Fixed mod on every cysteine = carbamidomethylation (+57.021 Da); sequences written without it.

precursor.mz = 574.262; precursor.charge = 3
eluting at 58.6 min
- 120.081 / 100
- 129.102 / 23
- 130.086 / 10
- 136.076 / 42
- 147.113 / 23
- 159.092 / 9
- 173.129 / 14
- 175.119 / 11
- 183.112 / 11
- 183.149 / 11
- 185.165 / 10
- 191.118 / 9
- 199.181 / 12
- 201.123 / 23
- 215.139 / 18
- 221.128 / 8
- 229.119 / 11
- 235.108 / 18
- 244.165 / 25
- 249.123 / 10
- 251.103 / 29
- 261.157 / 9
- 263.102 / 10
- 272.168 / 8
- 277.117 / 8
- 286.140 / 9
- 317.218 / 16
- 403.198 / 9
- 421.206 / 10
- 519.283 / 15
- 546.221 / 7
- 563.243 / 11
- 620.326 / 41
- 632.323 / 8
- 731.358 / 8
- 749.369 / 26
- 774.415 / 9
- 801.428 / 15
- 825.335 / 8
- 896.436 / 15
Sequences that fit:
1. LDGYNFDFETSN(deam)GIK [near certain]
Modifications: deamidation on N12
Formula: C77H109N17O28
Bond coverage: 9 of 14
Protein match: Uncharacterized protein (PSYICH_LOCUS6101, A0A9P0CME9)
Taxon: Psylliodes chrysocephalus
Stretches of unproven order: L1-D2, Y4-N5, F6-D7, S11-N12, G13-I14
Ions assigned: immonium F (120.081) | immonium Y (136.076) | y(6) (620.326) | y(7) (749.369) | a(2) (201.123) | y(1)-18 (129.102) | y(1) (147.113) | FD-28 internal (235.108) | y(3) (317.218) | y(5) (519.283) | y(8) (896.436) | b(5) (563.243) | b(2) (229.119) | FE-28 internal (249.123) | y(1)-17 (130.086) | FD internal (263.102) | b(3) (286.140) | y(7)-18 (731.358) | b(7) (825.335) | FE internal (277.117) | b(5)-17 (546.221)

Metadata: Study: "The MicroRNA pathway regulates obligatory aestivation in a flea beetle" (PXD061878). Source organism: Psylliodes chrysocephalus. Conditions of this sample: material: whole body, adult females (pool of 4). The protein sample was treated with trypsin for digestion. The fragmentation method was HCD, and the measurements were made on Q Exactive.